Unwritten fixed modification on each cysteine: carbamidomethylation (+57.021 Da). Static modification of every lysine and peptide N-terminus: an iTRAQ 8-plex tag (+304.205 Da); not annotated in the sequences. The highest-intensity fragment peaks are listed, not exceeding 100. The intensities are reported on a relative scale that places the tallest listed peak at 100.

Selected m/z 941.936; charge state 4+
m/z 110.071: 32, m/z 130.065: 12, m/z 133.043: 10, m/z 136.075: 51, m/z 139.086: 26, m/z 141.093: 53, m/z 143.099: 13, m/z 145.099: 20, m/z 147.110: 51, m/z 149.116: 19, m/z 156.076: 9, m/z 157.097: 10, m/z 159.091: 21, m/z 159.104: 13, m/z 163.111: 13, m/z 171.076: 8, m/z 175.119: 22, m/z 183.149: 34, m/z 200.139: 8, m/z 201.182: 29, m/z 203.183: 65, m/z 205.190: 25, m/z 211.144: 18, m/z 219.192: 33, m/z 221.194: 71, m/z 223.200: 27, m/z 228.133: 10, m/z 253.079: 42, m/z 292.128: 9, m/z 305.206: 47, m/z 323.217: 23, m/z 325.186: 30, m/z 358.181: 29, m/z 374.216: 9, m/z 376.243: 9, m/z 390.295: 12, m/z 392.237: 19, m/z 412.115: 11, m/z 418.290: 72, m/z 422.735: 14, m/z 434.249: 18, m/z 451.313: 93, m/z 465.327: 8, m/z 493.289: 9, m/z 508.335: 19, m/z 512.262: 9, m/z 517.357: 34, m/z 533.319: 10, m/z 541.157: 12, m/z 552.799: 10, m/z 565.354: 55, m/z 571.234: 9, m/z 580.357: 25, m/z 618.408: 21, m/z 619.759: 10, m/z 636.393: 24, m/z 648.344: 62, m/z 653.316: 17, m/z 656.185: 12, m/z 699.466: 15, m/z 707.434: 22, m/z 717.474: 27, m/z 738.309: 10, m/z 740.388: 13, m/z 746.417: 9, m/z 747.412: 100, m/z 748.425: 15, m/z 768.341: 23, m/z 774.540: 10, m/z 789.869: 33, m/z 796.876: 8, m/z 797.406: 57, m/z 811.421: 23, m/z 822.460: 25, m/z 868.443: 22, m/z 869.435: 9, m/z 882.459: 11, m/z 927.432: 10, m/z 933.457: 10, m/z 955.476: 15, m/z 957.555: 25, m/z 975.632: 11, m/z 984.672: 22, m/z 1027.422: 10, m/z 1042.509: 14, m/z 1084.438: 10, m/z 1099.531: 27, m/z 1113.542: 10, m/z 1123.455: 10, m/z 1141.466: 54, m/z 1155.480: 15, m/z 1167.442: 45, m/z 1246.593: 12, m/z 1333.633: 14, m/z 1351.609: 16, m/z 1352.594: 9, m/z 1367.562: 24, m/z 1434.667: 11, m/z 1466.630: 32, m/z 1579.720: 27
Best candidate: STCN(+0.98)GDSGGPLNLNGM(+15.99)TYGITSFGSSAGCEK
Reliability: near certain
PTMs: deamidation on N4 and oxidation on M16
Formula: C141[13C]14H246N42[15N]2O58S3
Explained intensity: 24%
Precursor neutral mass: 3763.715 Da
Ion assignments: y1+ (451.313), y2+ (580.357), y3+ (740.388), y4+ (797.406), y5+ (868.443), y6+ (955.476), y7+ (1042.509), y8+ (1099.531), y9+ (1246.593), y10+ (1333.633), y11+ (1434.667), b1+ (392.237), b2+ (493.289), b3+ (653.316), b4+ (768.341), b7+ (1027.422), b8+ (1084.438), b9+ (1141.466), b11+ (1351.609), b9-H2O+ (1123.455), internal SFG (292.128), internal PLN (325.186), imm(C(cam)) (133.043), imm(Y) (136.075)

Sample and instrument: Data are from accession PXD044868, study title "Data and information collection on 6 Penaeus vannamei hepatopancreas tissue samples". Sample species: Penaeus vannamei. Recorded for this sample: material: hepatopancreas; treatment: white spot syndrome virus infection; time: 12 h post infection. Digested with trypsin. The mass spectrometer used for acquisition was Q Exactive HF.